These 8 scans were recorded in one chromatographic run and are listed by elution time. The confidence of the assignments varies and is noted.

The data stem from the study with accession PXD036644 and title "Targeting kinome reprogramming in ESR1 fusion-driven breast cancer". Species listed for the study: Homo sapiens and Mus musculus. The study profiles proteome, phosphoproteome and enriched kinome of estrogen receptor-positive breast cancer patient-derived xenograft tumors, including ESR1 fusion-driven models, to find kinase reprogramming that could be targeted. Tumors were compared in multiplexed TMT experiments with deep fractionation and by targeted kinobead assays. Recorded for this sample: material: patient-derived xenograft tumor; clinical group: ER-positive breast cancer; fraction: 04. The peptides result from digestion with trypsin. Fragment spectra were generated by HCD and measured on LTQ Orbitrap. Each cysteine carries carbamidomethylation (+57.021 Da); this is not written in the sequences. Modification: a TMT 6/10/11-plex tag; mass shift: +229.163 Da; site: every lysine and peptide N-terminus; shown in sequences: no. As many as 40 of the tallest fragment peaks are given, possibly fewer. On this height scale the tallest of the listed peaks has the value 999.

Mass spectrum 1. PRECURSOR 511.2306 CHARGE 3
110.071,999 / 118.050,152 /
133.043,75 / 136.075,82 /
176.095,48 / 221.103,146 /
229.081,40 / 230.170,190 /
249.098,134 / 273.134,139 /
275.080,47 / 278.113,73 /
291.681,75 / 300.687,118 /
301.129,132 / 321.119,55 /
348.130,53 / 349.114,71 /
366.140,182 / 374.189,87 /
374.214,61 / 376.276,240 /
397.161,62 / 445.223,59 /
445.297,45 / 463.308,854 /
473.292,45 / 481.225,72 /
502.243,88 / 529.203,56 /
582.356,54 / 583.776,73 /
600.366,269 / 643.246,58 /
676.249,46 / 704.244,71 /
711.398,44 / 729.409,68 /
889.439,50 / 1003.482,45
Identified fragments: none
Top candidate: not identified

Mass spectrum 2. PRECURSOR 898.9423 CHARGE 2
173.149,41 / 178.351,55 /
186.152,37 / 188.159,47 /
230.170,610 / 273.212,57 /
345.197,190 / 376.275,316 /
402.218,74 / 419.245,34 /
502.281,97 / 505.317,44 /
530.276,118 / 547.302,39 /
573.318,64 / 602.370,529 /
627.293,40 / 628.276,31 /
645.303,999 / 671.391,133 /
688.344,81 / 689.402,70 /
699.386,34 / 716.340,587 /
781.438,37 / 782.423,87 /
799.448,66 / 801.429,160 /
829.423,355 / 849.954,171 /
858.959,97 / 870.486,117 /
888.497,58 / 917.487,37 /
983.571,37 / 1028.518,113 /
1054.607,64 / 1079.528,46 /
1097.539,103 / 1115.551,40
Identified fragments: none
Top candidate: unassigned

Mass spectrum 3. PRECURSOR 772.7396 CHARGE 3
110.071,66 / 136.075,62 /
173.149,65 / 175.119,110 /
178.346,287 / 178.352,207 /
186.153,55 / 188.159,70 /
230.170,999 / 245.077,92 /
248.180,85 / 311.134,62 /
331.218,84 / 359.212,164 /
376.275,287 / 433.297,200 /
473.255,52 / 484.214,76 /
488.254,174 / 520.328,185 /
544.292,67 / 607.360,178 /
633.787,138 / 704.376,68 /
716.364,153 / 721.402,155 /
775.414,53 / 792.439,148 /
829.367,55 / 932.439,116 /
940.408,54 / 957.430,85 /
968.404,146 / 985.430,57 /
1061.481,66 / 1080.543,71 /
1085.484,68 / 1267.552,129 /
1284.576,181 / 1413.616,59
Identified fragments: Y immonium = 136.075 | cleaved tag = 230.170 | a1 = 331.218 | b1 = 359.212 | y1 = 376.275 | b2 = 488.254 | b4 = 716.364 | b6 = 932.439 | b7 = 1061.481
Top candidate: EELDTDEYEETKK [good, 90%]
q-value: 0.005; Protein's organism: Homo sapiens

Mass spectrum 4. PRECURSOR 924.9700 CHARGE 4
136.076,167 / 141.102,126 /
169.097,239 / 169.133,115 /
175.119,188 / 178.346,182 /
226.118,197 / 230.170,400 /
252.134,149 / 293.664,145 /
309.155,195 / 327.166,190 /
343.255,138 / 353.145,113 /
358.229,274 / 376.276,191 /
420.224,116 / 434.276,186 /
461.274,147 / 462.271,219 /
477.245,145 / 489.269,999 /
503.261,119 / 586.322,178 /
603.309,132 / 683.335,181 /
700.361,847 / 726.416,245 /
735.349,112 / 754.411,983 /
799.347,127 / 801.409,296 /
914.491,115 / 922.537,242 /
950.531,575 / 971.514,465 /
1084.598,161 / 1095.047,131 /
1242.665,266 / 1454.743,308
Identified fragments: int(PA-CO) = 141.102 | int(PA) = 169.097 | y1 = 175.119 | int(PAG) = 226.118 | cleaved tag = 230.170 | int(PPG) = 252.134 | int(PAGT) = 327.166 | b2 = 358.229 | int(PAPPG) = 420.224 | a3 = 461.274 | int(PPAPV) = 462.271 | b3 = 489.269 | b4 = 586.322 | y5 = 603.309 | y6-NH3 = 683.335 | y6 = 700.361 | a6 = 726.416 | b6 = 754.411 | y7 = 801.409 | y8 = 914.491 | a8 = 922.537 | b8 = 950.531 | y9 = 971.514 | y10 = 1084.598 | y12 = 1242.665 | y14 = 1454.743
Top candidate: GAMPPAPVPAGTPAPPGPATMM[+15.9949]PDGTLGLTPPTTER [tentative, 45%]; else GAMPPAPVPAGTPAPPGPATM[+15.9949]MPDGTLGLTPPTTER [tentative, 40%]
These differ only in where the modification sits.
Protein's organism: Homo sapiens

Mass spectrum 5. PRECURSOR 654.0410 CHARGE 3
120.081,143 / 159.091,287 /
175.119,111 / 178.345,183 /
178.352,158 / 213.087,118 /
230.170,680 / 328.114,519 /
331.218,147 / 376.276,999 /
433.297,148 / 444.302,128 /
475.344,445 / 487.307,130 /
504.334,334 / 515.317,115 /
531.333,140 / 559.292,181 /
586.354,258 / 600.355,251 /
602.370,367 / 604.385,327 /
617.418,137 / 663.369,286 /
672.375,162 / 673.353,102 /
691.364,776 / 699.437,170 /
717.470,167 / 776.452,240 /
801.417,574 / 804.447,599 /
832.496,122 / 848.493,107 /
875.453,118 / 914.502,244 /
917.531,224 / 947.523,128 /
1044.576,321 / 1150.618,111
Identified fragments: none
Top candidate: unassigned

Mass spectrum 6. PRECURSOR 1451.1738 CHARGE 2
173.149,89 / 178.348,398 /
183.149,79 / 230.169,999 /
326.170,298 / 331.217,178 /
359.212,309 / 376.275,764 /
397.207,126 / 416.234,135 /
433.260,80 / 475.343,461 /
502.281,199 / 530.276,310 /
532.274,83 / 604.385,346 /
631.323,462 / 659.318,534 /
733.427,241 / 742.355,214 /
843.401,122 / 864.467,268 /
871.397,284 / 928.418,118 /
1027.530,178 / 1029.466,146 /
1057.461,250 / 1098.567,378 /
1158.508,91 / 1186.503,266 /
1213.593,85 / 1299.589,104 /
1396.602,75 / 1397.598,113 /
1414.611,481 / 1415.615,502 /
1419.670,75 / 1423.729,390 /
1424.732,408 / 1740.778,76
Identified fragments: cleaved tag = 230.169 | int(LDP) = 326.170 | a1 = 331.217 | b1 = 359.212 | y1 = 376.275 | int(PLDA) = 397.207 | b2 = 416.234 | y2 = 475.343 | a3 = 502.281 | b3 = 530.276 | y3 = 604.385 | a4 = 631.323 | b4 = 659.318 | y4 = 733.427 | b5-CH4SO = 742.355 | y5 = 864.467 | b6-CH4SO = 871.397 | b7-CH4SO = 928.418 | y6 = 1027.530 | b8-CH4SO = 1057.461 | y7 = 1098.567 | b9-CH4SO = 1186.503 | y8 = 1213.593 | b10-CH4SO = 1299.589 | b11-CH4SO = 1414.611 | b11-CH4SO isotope = 1415.615 | y10 = 1423.729 | y10 isotope = 1424.732
Top candidate: EGNEM[+15.9949]EGEELDPLDAYMEEVK [firm, 99%]
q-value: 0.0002; Protein's organism: Homo sapiens

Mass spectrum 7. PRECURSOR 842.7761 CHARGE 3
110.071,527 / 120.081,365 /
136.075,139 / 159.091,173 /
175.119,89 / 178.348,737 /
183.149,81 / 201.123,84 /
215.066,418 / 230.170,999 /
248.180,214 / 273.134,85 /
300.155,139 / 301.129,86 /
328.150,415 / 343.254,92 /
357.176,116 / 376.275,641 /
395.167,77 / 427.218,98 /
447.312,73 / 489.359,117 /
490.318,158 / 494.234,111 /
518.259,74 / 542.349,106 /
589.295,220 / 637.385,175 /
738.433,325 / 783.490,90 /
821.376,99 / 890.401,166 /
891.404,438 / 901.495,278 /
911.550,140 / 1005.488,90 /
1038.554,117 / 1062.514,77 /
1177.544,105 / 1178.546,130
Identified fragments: none
Top candidate: no confident match

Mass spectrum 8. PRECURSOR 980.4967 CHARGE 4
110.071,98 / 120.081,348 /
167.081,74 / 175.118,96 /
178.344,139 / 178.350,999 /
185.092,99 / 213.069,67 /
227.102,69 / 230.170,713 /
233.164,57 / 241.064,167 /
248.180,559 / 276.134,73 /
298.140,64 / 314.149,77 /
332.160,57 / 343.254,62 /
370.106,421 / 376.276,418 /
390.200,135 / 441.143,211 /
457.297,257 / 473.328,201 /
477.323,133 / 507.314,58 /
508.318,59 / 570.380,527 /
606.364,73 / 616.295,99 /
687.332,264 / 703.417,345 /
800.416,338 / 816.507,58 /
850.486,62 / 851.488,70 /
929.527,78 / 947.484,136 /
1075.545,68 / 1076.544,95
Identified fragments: none
Top candidate: unidentified